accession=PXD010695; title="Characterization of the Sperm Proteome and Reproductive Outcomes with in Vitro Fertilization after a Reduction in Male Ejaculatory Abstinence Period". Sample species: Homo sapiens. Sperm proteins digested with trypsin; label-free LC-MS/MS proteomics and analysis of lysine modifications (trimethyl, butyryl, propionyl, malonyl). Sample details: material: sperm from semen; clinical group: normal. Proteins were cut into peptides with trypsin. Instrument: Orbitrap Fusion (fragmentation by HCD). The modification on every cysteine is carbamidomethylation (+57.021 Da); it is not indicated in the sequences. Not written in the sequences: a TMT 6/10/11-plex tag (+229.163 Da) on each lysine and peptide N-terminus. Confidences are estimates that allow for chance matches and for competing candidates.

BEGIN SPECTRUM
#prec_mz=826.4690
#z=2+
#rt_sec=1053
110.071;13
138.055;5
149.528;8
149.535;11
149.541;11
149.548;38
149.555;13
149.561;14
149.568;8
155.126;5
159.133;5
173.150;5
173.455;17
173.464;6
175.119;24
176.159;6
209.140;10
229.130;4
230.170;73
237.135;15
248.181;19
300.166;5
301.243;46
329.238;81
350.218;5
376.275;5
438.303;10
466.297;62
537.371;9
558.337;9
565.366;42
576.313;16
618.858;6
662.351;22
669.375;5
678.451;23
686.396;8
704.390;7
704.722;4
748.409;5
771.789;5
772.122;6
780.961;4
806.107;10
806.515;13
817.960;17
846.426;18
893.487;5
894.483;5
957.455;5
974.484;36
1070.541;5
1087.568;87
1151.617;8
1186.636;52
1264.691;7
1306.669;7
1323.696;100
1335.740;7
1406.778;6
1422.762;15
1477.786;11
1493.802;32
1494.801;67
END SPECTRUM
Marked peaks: 110.071 -> immonium H | 175.119 -> y1+ | 209.140 -> int HV-CO | 229.130 -> y2-NH3+ | 230.170 -> cleaved tag | 237.135 -> int HV | 300.166 -> y3-NH3+ | 301.243 -> a1+ | 329.238 -> b1+ | 350.218 -> int HVI | 438.303 -> a2+ | 466.297 -> b2+ | 537.371 -> a3+ | 558.337 -> y6+ | 565.366 -> b3+ | 576.313 -> b8++ | 662.351 -> y12++ | 669.375 -> y7-NH3+ | 678.451 -> b4+ | 686.396 -> y7+ | 806.515 -> b5+ | 817.960 -> precursor-NH3++ | 846.426 -> y8+ | 957.455 -> y9-NH3+ | 974.484 -> y9+ | 1070.541 -> y10-NH3+ | 1087.568 -> y10+ | 1151.617 -> b8+ | 1186.636 -> y11+ | 1306.669 -> y12-NH3+ | 1323.696 -> y12+ | 1335.740 -> b10+ | 1406.778 -> b11+
Best hit: VHVIQCQGLAAAR (prob. 0.99)
Modifications: only the fixed ones
Chemical formula: C68[13C]4H123N22[15N]O19S
Theoretical neutral mass: 1650.9191 Da
Precursor mass error: +2.6 ppm
Matched intensity: 70%
Bonds covered: 11 of 12
Source protein: Synaptotagmin-like protein 1 (SYTL1, Q8IYJ3)
Organism: Homo sapiens